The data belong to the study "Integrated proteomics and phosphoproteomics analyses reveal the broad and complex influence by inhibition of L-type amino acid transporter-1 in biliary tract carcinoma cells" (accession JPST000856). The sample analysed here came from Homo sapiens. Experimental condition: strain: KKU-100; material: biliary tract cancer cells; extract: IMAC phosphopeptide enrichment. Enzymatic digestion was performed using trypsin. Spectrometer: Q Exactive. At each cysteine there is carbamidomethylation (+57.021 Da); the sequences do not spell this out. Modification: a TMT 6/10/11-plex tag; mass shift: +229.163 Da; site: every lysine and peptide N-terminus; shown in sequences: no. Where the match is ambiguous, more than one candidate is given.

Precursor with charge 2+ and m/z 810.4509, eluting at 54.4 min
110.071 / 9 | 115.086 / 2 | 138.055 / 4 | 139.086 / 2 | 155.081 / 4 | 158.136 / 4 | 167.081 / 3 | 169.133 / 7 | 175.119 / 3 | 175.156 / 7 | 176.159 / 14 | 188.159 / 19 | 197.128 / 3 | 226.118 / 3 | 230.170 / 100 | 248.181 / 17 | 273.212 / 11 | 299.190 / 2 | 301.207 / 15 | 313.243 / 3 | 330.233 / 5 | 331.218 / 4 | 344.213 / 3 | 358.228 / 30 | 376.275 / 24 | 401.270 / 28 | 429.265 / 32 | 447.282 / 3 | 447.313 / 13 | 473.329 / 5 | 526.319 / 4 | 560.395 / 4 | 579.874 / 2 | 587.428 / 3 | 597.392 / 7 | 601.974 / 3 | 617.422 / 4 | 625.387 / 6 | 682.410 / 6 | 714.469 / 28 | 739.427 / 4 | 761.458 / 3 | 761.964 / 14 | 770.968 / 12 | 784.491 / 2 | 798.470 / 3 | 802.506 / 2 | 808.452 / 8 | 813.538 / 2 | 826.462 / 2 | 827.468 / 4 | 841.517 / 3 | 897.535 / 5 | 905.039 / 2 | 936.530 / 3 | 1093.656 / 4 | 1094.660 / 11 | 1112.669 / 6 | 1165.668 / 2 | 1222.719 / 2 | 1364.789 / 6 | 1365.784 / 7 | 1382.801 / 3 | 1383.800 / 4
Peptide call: AGAPVGGS(ph)PGLAK, almost certain, 99%
PTMs: phosphorylation on S8 | Elemental formula: C63[13C]8H121N16[15N]2O22P | Matched intensity: 64% | Bonds covered: 12 of 12 | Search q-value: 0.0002 | Protein: Helicase SRCAP (SRCAP, Q6ZRS2) | Residues: 3141-3153
Interpreted peaks:
mz,ion
155.081,int(PG)
169.133,int(PV-CO)
197.128,int(PV)
226.118,int(GAP)
230.170,cleaved tag
273.212,a1
301.207,b1
330.233,a2
358.228,b2
376.275,y1
401.270,a3
429.265,b3
447.313,y2
526.319,b4
560.395,y3
597.392,a5
617.422,y4
625.387,b5
682.410,b6
714.469,y5
739.427,b7
761.458,parent-H3PO4++
808.452,b8-H3PO4
897.535,y8-H3PO4
1093.656,y10-H3PO4